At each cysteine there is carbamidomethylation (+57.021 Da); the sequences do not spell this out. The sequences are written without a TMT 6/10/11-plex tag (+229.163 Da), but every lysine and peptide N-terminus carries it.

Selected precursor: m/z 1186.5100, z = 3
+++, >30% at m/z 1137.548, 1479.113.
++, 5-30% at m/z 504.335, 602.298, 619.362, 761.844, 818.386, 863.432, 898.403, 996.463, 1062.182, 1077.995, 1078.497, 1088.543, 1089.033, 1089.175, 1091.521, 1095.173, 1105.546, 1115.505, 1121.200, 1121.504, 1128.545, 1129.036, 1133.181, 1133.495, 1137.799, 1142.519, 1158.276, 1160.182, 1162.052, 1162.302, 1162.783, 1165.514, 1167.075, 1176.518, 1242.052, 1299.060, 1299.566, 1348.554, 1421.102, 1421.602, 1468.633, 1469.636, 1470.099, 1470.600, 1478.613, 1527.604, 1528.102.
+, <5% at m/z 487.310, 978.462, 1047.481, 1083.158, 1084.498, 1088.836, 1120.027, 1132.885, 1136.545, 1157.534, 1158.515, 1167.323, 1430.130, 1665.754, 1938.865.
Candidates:
1) NEEFLNDRCDICPVYEES(+79.97)DEDDQK, probability 0.99
PTMs: phosphorylation on S18 | Calculated mass: 3556.5053 Da | Mass error: +0.8 ppm | Share of listed intensity explained: 38% | Bonds covered: 12 of 23 | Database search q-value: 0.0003 | Neutral mass: 3556.508 Da
Annotated peaks:
487.310: y2-NH3
504.335: y2
602.298: b3
619.362: y3
761.844: b10 2+
818.386: b11 2+
863.432: y5
898.403: b12 2+
978.462: y6
996.463: b14 2+
1047.481: y7-H3PO4
1077.995: b15 2+
1078.497: b15 2+ M+1
1091.521: b7
1142.519: b16 2+
1176.518: y8-H3PO4
1299.060: b19-H3PO4 2+
1299.566: b19-H3PO4 2+ M+1
1421.102: b21-H3PO4 2+
1421.602: b21-H3PO4 2+ M+1
1468.633: y10-H3PO4
1469.636: y10-H3PO4 M+1
1478.613: y21 2+
1479.113: y21 2+ M+1
1527.604: b22 2+
1528.102: b22 2+ M+1

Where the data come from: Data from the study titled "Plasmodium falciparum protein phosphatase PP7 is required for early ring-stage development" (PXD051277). The specimen is from Plasmodium falciparum 3D7. Conditions of this sample: strain: 3D7 DiCre PP7-HA:loxP; material: schizonts (saponin-lysed parasite pellet); medium: RPMI 1640 with Albumax II in human erythrocytes; extract: SMOAC phosphopeptide enrichment, basic reversed-phase fractionation; tmt channels: vehicle (DMSO) vs rapamycin-induced PP7 disruption, 5 each; fraction: fraction 4. Protease: trypsin. Which instrument and fragmentation? Orbitrap Eclipse and CID.